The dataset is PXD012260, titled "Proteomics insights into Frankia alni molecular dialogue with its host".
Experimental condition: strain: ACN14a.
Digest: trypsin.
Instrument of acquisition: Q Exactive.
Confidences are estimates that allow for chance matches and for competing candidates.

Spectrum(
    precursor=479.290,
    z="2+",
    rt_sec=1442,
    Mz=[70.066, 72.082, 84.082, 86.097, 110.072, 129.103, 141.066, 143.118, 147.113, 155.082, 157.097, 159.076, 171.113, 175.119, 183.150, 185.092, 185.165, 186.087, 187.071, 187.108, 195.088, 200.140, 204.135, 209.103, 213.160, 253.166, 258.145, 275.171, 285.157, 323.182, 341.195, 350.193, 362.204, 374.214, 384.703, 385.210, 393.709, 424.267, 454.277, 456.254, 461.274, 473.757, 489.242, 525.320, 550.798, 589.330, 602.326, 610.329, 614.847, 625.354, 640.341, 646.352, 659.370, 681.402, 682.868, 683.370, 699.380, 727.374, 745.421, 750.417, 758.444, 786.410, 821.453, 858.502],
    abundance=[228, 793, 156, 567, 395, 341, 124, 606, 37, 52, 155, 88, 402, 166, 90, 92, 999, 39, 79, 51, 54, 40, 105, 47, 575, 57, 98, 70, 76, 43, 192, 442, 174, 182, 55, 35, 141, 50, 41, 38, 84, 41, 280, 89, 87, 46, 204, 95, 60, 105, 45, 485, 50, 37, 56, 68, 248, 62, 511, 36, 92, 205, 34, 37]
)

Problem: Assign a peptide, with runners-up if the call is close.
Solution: VLVGQVSGAK (secure, 99%)

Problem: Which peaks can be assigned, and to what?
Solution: immonium V 72.08, immonium K-NH3 84.08, immonium L/I 86.10, y1-H2O 129.10, y1 147.11, int VG 157.10, a2 185.17, int GQ 186.09, int VS 187.11, y2-H2O 200.14, b2 213.16, y3-NH3 258.15, y3 275.17, int VGQ 285.16, y4 362.20, y5 461.27, y6 589.33, y7 646.35, y8 745.42, y9 858.50

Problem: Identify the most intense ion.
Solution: m/z 185.165 corresponds to a2, i.e. the first 2 residues (VL), charge 1+, minus CO.